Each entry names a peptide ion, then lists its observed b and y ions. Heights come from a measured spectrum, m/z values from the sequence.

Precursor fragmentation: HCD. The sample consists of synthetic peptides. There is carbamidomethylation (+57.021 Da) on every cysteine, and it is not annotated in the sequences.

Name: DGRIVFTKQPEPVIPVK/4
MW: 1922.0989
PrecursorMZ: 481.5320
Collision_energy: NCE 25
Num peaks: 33
147.113 5 y1
172.121 2 y3++
228.663 2 y4++
246.181 2 y2
271.158 11 b5++
326.723 66 y6++
329.157 2 b3
343.234 36 y3
344.692 9 b6++
381.549 1 b10+++
395.216 5 b7++
424.563 12 b11+++
442.241 15 b4
456.318 18 y4
456.914 5 b12+++
459.264 2 b8++
461.606 1 y12+++
523.293 23 b9++
541.309 32 b5
555.386 6 y5
567.848 5 y10++
571.819 11 b10++
618.372 10 y11++
636.341 52 b11++
652.439 100 y6
684.867 2 b12++
688.378 9 b6
691.906 20 y12++
734.401 20 b13++
789.425 4 b7
790.943 1 b14++
878.535 4 y8
917.520 4 b8

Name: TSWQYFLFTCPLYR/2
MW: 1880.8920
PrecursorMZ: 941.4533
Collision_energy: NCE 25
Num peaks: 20
175.119 9 y1
189.087 2 b2
338.182 6 y2
375.166 9 b3
503.225 21 b4
548.319 38 y4
666.288 18 b5
708.350 43 y5
754.374 2 y11++
809.397 66 y6
813.357 13 b6
847.413 9 y12++
926.441 15 b7
956.466 100 y7
1069.550 65 y8
1073.509 7 b8
1174.557 3 b9
1216.618 75 y9
1379.682 48 y10
1507.740 9 y11

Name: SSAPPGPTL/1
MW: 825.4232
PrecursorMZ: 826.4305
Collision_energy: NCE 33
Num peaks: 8
246.108 1 b3
330.202 5 y3
343.161 2 b4
387.224 2 y4
484.277 17 y5
497.235 2 b6
581.329 100 y6
652.366 3 y7

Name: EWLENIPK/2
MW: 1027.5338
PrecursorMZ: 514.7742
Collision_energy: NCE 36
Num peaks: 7
147.113 11 y1
244.166 100 y2
316.129 4 b2
357.250 5 y3
471.293 10 y4
600.335 20 y5
713.419 19 y6

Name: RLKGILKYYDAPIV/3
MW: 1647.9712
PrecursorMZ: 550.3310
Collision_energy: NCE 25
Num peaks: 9
118.086 16 y1
231.170 1 y2
328.223 8 y3
568.353 2 b9++
625.866 4 b10++
661.385 100 b11++
681.477 1 b6
709.911 8 b12++
766.453 57 b13++

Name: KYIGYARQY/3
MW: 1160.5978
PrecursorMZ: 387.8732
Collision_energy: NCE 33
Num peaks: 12
182.081 23 y1
292.166 11 b2
310.140 3 y2
313.171 2 b5++
405.250 14 b3
426.740 5 b7++
462.271 56 b4
466.241 44 y3
537.278 100 y4
625.334 12 b5
700.341 13 y5
757.363 6 y6